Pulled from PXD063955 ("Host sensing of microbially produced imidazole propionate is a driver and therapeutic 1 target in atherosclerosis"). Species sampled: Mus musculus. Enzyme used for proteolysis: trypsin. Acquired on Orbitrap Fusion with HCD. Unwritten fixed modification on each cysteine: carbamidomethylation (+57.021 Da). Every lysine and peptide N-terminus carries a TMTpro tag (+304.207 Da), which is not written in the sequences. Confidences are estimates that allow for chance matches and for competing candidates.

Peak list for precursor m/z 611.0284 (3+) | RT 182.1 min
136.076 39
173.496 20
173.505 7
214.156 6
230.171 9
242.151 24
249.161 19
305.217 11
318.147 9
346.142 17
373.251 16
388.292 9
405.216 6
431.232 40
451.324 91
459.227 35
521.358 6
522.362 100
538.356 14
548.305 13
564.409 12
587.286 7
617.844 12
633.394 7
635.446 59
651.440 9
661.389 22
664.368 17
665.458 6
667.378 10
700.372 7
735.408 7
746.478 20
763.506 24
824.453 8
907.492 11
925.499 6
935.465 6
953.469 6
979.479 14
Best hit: ENLYTIQTLK
Probability: 0.90
Modifications: only the fixed ones | Matched intensity: 30% | Species: Mus musculus | Neutral mass: 1830.063 Da
Peaks accounted for: 136.076: Y immonium; 305.217: tag ion; 451.324: y1; 548.305: b2; 564.409: y2; 633.394: a3; 661.389: b3; 665.458: y3; 824.453: b4; 907.492: b5-H2O; 925.499: b5